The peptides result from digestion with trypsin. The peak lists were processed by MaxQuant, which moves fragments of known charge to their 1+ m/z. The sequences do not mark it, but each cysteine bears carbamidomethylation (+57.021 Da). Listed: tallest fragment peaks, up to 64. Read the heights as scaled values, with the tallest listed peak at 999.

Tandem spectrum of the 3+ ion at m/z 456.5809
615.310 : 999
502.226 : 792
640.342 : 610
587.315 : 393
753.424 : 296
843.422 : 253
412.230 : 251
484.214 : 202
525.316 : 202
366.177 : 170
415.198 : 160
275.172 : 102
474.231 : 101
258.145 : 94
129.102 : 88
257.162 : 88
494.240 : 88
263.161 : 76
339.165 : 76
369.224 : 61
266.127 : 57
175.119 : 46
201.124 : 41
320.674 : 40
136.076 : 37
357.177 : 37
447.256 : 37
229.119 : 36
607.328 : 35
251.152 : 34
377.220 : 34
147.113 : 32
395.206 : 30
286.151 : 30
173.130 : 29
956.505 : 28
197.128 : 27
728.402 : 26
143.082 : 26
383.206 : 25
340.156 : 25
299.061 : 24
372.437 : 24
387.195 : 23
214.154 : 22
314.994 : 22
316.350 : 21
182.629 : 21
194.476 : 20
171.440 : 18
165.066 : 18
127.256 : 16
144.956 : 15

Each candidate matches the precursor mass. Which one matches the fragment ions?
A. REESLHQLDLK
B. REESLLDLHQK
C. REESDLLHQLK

B (REESLLDLHQK). Looking at matched b and y ions, we get 7 for A, 16 for B and 7 for C.

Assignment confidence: secure
Fragment matches:
129.10: y1-H2O
147.11: y1
173.13: int(SL-CO)
201.12: int(SL)
229.12: int(LD)
251.15: int(LH)
257.16: y2-H2O
258.15: y2-NH3
263.16: y4 2+
266.13: int(HQ)
275.17: y2
286.15: b2
320.67: y5 2+
366.18: int(DLH)
377.22: y6 2+
387.20: a3
395.21: y3-NH3
412.23: y3
415.20: b3
474.23: a4
484.21: b4-H2O
494.24: int(DLHQ)
502.23: b4
525.32: y4
587.32: a5
615.31: b5
640.34: y5
728.40: b6
753.42: y6
843.42: b7
956.51: b8